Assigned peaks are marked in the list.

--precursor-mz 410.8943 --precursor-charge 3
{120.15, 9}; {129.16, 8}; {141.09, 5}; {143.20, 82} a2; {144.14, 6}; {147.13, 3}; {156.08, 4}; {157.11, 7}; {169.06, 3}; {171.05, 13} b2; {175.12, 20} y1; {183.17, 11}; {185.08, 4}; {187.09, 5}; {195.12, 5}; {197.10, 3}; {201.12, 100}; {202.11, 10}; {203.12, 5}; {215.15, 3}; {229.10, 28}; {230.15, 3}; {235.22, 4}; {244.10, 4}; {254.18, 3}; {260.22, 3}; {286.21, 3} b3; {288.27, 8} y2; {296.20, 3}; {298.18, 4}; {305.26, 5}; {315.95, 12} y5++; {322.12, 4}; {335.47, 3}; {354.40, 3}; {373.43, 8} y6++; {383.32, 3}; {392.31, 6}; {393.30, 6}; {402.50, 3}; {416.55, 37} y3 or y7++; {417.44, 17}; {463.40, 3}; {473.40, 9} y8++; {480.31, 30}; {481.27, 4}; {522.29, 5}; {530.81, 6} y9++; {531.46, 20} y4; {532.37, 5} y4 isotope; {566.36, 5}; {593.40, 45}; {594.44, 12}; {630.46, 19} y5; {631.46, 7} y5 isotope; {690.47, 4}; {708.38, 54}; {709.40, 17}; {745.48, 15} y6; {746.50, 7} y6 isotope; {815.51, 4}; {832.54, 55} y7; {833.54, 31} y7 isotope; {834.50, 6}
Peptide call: GLDISDVDKLR
Certainty: 99%
PTMs: none
Elemental formula: C52H91N15O19
Mass error: -0.4 ppm
Intensity explained: 43%
Bonds covered: 8 of 10
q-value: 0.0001
Precursor neutral mass: 1229.661 Da
Order not shown by the fragments: G1-L2, D8-K9

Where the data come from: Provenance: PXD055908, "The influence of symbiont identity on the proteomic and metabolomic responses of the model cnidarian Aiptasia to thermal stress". Source species: Exaiptasia diaphana. The sample: material: host tissue fraction (symbionts removed). Digestion protease: trypsin. Spectra were acquired by HCD fragmentation; the instrument was Orbitrap Fusion Lumos. Fragment m/z values are accurate only to about 0.5.